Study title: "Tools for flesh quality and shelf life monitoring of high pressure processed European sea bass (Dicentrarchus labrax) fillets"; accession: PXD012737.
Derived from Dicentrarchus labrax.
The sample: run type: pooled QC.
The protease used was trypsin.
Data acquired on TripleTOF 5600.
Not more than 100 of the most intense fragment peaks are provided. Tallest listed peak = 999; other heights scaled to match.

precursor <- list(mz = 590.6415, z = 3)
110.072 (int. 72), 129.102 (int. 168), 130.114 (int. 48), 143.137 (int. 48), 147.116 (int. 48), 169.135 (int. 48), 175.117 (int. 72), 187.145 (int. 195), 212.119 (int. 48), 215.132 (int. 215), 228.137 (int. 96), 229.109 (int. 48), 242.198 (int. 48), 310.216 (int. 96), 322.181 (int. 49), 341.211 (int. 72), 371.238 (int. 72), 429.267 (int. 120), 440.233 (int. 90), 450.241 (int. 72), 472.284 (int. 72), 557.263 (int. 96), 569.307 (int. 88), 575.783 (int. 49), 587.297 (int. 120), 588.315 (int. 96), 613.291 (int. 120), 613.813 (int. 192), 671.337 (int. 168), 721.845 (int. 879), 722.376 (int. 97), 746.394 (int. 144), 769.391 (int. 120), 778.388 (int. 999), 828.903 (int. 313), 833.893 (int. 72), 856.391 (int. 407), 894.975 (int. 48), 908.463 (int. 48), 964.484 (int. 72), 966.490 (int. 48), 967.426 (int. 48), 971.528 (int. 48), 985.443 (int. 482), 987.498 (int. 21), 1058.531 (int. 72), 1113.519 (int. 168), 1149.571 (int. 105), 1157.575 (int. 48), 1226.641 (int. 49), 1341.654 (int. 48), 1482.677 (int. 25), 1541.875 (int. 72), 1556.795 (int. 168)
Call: LTITDLKEGGEYQFR (prob. 99%)
PTMs: none
Formula: C79H124N20O26
Calculated mass: 1768.8996 Da
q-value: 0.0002
Source protein: Titin (A0A8P4FY84)
Protein positions: 17889-17903
Species: Dicentrarchus labrax
Neutral mass: 1768.903 Da
Stretches of unproven order: G10-E11
Ions assigned: 175.12 y1, 187.15 a2, 310.22 b3-H2O, 322.18 y2, 429.27 b4, 450.24 y3, 557.26 y9^2, 613.81 y10^2, 671.34 y11^2, 721.85 y12^2, 769.39 y13-H2O^2, 778.39 y13^2, 828.90 y14^2, 856.39 y7, 967.43 y8-H2O, 971.53 b9, 985.44 y8, 1113.52 y9, 1157.58 b11, 1226.64 y10, 1341.65 y11